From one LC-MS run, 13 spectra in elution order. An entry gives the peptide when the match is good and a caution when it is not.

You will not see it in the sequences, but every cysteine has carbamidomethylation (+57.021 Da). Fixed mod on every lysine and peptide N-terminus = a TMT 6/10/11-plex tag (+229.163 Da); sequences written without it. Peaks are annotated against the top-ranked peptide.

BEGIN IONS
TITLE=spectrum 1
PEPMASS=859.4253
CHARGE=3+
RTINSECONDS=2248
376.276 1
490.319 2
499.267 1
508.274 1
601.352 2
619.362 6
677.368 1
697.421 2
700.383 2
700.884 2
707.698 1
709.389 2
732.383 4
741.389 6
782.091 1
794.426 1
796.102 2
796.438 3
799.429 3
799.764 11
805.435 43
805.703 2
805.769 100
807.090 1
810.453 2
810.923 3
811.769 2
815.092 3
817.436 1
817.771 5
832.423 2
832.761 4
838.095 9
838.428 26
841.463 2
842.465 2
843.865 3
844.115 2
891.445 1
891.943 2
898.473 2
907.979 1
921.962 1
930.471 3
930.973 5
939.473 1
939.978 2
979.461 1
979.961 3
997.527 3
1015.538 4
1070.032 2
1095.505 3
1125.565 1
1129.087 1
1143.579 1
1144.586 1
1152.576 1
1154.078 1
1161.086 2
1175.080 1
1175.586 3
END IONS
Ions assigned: y1 = 376.28; y2 = 490.32; b7-H3PO4 2+ = 499.27; y3-H2O = 601.35; y3 = 619.36; b4-H3PO4 = 697.42; y8-CH4SO 2+ = 709.39; y8-H2O 2+ = 732.38; y8 2+ = 741.39; precursor-CH4SO 3+ = 838.10; precursor-CH4SO 3+ iso1 = 838.43; y11 2+ = 891.45; y11 2+ iso1 = 891.94; b12-H3PO4 2+ = 930.47; b12-H3PO4 2+ iso1 = 930.97; b12 2+ = 979.46; b12 2+ iso1 = 979.96; b7-H3PO4 = 997.53; b7 = 1095.51
Peptide: ERIS[Phospho]NADENM[Oxidation]KDENK
Certainty: highly likely, 90%
Theoretical neutral mass: 2575.2558 Da

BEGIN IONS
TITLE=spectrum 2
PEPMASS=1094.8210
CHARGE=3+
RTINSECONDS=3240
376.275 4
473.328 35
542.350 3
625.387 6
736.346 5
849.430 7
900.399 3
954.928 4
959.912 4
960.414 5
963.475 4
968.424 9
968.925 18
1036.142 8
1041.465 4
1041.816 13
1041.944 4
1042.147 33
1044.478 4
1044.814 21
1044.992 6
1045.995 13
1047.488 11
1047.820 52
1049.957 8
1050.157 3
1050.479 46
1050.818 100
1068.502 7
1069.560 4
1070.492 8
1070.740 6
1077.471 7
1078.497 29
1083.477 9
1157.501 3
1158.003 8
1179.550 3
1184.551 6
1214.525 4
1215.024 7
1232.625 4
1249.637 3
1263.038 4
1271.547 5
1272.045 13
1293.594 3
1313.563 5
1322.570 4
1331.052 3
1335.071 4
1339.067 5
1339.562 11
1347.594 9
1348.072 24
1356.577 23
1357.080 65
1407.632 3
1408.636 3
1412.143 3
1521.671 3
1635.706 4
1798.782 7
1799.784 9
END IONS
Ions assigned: y1 = 376.28; y2 = 473.33; y3-H3PO4 = 542.35; b4 = 736.35; b5 = 849.43; b14-NH3 2+ = 959.91; b14-NH3 2+ iso1 = 960.41; b6 = 963.48; b14 2+ = 968.42; b14 2+ iso1 = 968.93; b15 2+ = 1049.96; b7 = 1078.50; b17 2+ = 1157.50; b17 2+ iso1 = 1158.00; b8 = 1179.55; y8 = 1184.55; b18 2+ = 1214.53; b18 2+ iso1 = 1215.02; y9-H3PO4 = 1249.64; b19-NH3 2+ = 1263.04; b19 2+ = 1271.55; b19 2+ iso1 = 1272.05; b9 = 1293.59; b20-NH3 2+ = 1313.56; y20-NH3 2+ = 1322.57; b21-H3PO4 2+ = 1356.58; b21-H3PO4 2+ iso1 = 1357.08; b10 = 1407.63; b10 iso1 = 1408.64; b11 = 1521.67; b12 = 1635.71; b13 = 1798.78; b13 iso1 = 1799.78
Peptide: DNYNINDTNNNNYHYTNNNTS[Phospho]PK
Certainty: highly likely, 95%
Theoretical neutral mass: 3281.4417 Da

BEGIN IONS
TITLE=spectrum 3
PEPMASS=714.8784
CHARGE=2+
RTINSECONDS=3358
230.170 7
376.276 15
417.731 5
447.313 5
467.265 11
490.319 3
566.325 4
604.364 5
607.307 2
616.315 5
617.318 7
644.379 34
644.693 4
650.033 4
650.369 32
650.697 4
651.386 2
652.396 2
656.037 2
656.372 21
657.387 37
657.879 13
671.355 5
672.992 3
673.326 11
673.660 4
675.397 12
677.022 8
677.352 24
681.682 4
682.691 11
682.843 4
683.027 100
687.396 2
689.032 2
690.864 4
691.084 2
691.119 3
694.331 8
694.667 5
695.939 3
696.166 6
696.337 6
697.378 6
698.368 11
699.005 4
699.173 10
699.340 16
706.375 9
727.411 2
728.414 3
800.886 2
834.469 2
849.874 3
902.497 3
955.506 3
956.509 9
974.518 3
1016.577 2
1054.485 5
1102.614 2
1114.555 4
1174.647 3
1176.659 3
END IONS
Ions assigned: tag ion = 230.17; y1 = 376.28; y2 = 490.32; y3 = 604.36; b4 = 644.38; y4-H3PO4 = 687.40; precursor-NH3 2+ = 706.38; b5-H3PO4 = 727.41; b7-H3PO4 = 955.51
Peptide: VSEVT[Phospho]NNK
Certainty: highly likely, 90%
Theoretical neutral mass: 1427.7427 Da

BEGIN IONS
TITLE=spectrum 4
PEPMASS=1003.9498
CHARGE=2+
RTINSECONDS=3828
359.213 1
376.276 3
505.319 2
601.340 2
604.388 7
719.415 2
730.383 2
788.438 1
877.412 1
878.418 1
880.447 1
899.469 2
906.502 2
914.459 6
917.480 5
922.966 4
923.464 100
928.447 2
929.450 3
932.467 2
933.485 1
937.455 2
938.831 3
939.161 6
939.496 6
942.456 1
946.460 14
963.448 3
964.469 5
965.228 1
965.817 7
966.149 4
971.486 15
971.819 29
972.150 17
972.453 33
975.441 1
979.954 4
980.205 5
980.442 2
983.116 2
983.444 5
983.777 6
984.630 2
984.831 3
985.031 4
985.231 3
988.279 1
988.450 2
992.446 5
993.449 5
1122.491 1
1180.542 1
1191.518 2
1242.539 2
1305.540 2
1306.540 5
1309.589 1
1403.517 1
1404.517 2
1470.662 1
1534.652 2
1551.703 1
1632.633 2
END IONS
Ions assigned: b1 = 359.21; y1 = 376.28; y2 = 505.32; b3 = 601.34; y3 = 604.39; y4 = 719.42; b4 = 730.38; y5-H3PO4 = 788.44; b5 = 877.41; y6-H3PO4 = 917.48; b6-CH4SO = 928.45; b6 = 992.45; b6 iso1 = 993.45; b9-H3PO4 = 1305.54; b9 = 1403.52
Peptide: ELEEM[Oxidation]DES[Phospho]DVEK
Certainty: highly likely, 90%
Theoretical neutral mass: 2005.8845 Da

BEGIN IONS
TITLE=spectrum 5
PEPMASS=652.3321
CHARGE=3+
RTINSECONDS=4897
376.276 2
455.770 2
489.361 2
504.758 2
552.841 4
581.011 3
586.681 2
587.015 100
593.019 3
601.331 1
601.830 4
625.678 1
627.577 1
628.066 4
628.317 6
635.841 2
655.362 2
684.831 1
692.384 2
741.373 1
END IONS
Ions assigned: y1 = 376.28; b6-H3PO4 2+ = 455.77; y2 = 489.36; b6 2+ = 504.76; y8-H3PO4 2+ = 552.84; b9-H3PO4 2+ = 601.33; y8 2+ = 601.83; b4-H3PO4 = 655.36; b10-H3PO4 2+ = 684.83; b11-H3PO4 2+ = 741.37
Peptide: DIQS[Phospho]VRGAYS[Phospho]IK
Certainty: highly likely, 90%
Theoretical neutral mass: 1953.9732 Da

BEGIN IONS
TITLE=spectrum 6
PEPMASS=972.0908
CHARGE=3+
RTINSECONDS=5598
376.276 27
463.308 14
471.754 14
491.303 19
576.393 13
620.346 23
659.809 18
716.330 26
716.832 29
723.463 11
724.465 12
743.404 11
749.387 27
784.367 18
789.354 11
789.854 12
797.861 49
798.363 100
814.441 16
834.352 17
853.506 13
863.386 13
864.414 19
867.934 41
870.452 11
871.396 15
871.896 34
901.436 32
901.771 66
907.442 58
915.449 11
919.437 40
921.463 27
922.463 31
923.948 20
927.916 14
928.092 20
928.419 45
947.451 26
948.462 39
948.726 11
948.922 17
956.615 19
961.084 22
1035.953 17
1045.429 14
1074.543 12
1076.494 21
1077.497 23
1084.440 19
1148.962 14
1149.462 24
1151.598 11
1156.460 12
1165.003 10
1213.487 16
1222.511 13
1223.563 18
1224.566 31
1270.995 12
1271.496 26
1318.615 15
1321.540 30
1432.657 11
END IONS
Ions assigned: y1 = 376.28; y2 = 463.31; y3 = 576.39; y4 = 723.46; b6-H3PO4 = 921.46; b6-H3PO4 iso1 = 922.46; y17-NH3 2+ = 1156.46
Peptide: NELHES[Phospho]PGNTYDS[Phospho]NDEFLSK
Certainty: about even, 50%
Next best: NELHES[Phospho]PGNT[Phospho]YDSNDEFLSK [less likely, 25%]; NELHESPGNT[Phospho]YDS[Phospho]NDEFLSK [less likely, 5%]; anything else [less likely, 20%]

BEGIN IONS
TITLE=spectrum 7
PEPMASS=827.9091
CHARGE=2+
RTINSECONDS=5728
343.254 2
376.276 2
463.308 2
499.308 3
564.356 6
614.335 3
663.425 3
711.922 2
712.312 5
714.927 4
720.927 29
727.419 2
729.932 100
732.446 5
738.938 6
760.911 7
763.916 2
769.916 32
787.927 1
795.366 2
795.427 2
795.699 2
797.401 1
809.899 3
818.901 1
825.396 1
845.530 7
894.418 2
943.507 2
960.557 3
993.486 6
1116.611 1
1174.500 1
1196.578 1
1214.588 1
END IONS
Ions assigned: b1 = 343.25; y1 = 376.28; y2 = 463.31; b3-H3PO4 = 499.31; y3 = 564.36; b4-H3PO4 = 614.34; y4 = 663.43; b4 = 712.31; b5-H3PO4 = 727.42; y5-H3PO4 = 732.45; a5 = 797.40; precursor-H2O 2+ = 818.90; b5 = 825.40; y6-H3PO4 = 845.53; b6-H3PO4 = 894.42; y6 = 943.51; y7-H3PO4 = 960.56; b7-H3PO4 = 993.49; b8-H2O = 1174.50; y9-H3PO4 = 1214.59
Peptide: ISS[Phospho]DIS[Phospho]VTSK
Certainty: about even, 55%
Next best: IS[Phospho]SDIS[Phospho]VTSK [about even, 45%]

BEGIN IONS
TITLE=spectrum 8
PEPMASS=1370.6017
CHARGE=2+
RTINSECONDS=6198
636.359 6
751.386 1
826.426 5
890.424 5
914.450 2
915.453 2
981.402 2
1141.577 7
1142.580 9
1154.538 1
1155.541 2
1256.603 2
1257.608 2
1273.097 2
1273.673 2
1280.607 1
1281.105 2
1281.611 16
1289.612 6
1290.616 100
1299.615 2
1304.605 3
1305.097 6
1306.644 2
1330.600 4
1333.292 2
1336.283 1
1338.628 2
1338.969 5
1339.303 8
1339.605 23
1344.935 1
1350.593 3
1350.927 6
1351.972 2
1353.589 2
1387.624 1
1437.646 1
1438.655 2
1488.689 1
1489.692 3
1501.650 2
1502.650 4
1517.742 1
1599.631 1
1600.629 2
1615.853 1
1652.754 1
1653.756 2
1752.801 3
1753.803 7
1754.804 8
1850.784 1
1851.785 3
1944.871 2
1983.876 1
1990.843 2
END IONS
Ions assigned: y3 = 636.36; y4 = 751.39; b6-CH4SO = 826.43; b6 = 890.42; y5 = 914.45; y5 iso1 = 915.45; y7 = 1141.58; y7 iso1 = 1142.58; b8 = 1154.54; b8 iso1 = 1155.54; y8 = 1256.60; y8 iso1 = 1257.61; y10-H3PO4 = 1488.69; b11-H3PO4 = 1501.65; b11 = 1599.63; y12-H3PO4 = 1752.80; y12 = 1850.78
Peptide: GNM[Oxidation]INDTYYS[Phospho]DNIYDMEK
Certainty: highly likely, 90%
Theoretical neutral mass: 2739.1851 Da

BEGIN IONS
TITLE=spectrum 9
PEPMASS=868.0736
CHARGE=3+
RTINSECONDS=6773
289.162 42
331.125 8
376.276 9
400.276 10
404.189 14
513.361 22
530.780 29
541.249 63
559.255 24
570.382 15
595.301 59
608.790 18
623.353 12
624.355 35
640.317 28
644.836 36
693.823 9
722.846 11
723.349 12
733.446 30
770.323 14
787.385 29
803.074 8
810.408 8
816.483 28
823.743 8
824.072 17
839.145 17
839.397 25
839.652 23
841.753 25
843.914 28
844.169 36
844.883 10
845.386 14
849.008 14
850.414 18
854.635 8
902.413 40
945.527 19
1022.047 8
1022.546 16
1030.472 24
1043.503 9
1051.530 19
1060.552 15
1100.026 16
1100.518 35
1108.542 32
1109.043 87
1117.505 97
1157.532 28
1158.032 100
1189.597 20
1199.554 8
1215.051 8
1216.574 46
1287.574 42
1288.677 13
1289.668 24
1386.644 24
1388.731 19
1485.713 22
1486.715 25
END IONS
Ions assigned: y2 = 289.16; SQD internal = 331.13; b2 = 400.28; y3 = 404.19; b3 = 513.36; y4 = 541.25; y9 2+ = 559.26; b4 = 570.38; y10 2+ = 608.79; y5 = 640.32; y12 2+ = 722.85; y12 2+ iso1 = 723.35; b5 = 733.45; y6 = 787.39; b6-H3PO4 = 816.48; y14 2+ = 844.88; y14 2+ iso1 = 845.39; y7 = 902.41; b7-H3PO4 = 945.53; y8 = 1030.47; b7 = 1043.50; b8-H3PO4 = 1060.55; b17 2+ = 1100.03; b18-H3PO4 2+ = 1108.54; y9 = 1117.51; b18 2+ = 1157.53; b9-H3PO4 = 1189.60; y10-NH3 = 1199.55; y10 = 1216.57; b9 = 1287.57; b10 = 1386.64; b11 = 1485.71; b11 iso1 = 1486.72
Peptide: GILGYT[Phospho]EDEVVSQDFVHDNR
Certainty: almost certain, 99%
Theoretical neutral mass: 2601.1951 Da

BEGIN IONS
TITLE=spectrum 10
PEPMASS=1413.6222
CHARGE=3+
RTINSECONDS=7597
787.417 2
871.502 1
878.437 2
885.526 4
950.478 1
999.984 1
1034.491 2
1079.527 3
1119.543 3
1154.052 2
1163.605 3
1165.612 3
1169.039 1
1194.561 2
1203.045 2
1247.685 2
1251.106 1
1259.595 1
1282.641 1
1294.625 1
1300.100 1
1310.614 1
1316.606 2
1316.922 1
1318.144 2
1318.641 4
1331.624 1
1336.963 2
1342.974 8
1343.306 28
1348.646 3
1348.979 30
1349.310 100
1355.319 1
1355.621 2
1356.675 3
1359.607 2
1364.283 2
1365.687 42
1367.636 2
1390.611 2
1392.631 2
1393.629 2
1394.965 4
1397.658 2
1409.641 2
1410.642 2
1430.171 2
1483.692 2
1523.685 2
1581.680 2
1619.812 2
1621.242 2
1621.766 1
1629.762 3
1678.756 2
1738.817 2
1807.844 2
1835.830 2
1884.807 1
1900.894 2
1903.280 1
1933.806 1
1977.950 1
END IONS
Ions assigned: b5 = 787.42; y5 = 871.50; b6 = 950.48; b7 = 1079.53; y7 = 1163.61; b9 = 1294.63; b10-NH3 = 1392.63; b10-NH3 iso1 = 1393.63; b10 = 1409.64; b10 iso1 = 1410.64; b11 = 1523.69
Peptide: NESNIYENTDNTLS[Phospho]GIS[Phospho]NEGEEYIYENHMLK
Certainty: less likely, 35%
Next best: NESNIYENTDNT[Phospho]LSGIS[Phospho]NEGEEYIYENHMLK [less likely, 20%]; NESNIYENTDNT[Phospho]LS[Phospho]GISNEGEEYIYENHMLK [less likely, 20%]; anything else [less likely, 25%]

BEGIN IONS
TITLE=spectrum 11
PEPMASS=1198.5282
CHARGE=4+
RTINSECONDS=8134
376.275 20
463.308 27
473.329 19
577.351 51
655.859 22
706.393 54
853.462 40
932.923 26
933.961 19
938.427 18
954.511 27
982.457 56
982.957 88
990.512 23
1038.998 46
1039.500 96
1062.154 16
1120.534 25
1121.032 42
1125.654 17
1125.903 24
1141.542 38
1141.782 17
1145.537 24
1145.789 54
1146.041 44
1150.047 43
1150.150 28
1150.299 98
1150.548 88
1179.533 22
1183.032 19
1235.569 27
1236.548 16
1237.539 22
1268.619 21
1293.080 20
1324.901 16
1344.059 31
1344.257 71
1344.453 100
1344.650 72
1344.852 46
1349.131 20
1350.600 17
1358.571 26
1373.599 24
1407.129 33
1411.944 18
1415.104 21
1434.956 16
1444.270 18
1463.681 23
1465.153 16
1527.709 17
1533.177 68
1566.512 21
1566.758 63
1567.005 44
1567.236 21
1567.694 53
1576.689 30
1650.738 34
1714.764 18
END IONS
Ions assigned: y1 = 376.28; y2 = 463.31; y3 = 577.35; b7 2+ = 655.86; y4 = 706.39; y5 = 853.46; b11 2+ = 932.92; y6 = 954.51; b12 2+ = 982.46; b12 2+ iso1 = 982.96; b13 2+ = 1039.00; b13 2+ iso1 = 1039.50; b14 2+ = 1120.53; b14 2+ iso1 = 1121.03; b18 2+ = 1349.13; b21 2+ = 1527.71
Peptide: KEDNHIDS[Phospho]EEEVLYNDDIDLEEDQES[Phospho]DTFENSK
Certainty: highly likely, 90%
Theoretical neutral mass: 4790.0777 Da

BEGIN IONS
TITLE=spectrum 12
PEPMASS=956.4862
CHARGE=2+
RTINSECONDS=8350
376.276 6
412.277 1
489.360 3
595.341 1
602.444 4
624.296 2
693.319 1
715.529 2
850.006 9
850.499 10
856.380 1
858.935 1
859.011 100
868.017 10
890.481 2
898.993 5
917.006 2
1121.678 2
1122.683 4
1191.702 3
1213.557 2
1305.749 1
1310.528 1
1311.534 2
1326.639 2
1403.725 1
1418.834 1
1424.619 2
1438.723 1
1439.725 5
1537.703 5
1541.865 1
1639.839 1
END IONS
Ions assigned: y1 = 376.28; b2-H3PO4 = 412.28; y2 = 489.36; y3 = 602.44; b3 = 624.30; b4-H3PO4 = 693.32; y4 = 715.53; b5-H3PO4 = 856.38; y7 = 1121.68; b8 = 1310.53; b10-H3PO4 = 1438.72
Peptide: S[Phospho]INS[Phospho]YNEILIK
Certainty: highly likely, 90%
Theoretical neutral mass: 1910.9561 Da

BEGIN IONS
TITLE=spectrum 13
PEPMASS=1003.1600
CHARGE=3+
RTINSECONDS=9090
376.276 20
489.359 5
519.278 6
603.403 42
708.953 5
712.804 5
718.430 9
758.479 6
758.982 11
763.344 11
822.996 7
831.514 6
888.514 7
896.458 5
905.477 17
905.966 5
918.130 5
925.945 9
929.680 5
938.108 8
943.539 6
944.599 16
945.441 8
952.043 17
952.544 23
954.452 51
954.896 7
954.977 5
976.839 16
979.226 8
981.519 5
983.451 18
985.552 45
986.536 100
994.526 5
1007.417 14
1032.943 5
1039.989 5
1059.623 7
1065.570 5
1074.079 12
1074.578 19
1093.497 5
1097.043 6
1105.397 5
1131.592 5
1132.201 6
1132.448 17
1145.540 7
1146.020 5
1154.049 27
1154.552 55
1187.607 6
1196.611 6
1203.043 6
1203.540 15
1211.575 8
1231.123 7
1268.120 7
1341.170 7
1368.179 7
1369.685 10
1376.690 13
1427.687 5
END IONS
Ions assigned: y1 = 376.28; y2 = 489.36; b3-H3PO4 = 519.28; y3 = 603.40; y4 = 718.43; y9 2+ = 758.48; y9 2+ iso1 = 758.98; b5-H3PO4 = 763.34; y10 2+ = 823.00; y5 = 831.51; b12-H3PO4 2+ = 925.95; y12-NH3 2+ = 943.54; y6 = 944.60; y12 2+ = 952.04; y12 2+ iso1 = 952.54; b13-H3PO4 2+ = 983.45; b7-H3PO4 = 1007.42; b14-H3PO4 2+ = 1039.99; y7 = 1059.62; y14-NH3 2+ = 1065.57; y14 2+ = 1074.08; y14 2+ iso1 = 1074.58; b7 = 1105.40; y15 2+ = 1131.59; b16-H3PO4 2+ = 1154.05; b16-H3PO4 2+ iso1 = 1154.55; y16-NH3 2+ = 1187.61; b16 2+ = 1203.04; b16 2+ iso1 = 1203.54
Peptide: GYS[Phospho]EDEDEEEVKDIIDNLK
Certainty: almost certain, 99%
Theoretical neutral mass: 3006.4567 Da

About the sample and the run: Sample organism: Plasmodium falciparum 3D7. For digestion, trypsin was used. Instrument: Orbitrap Eclipse, CID.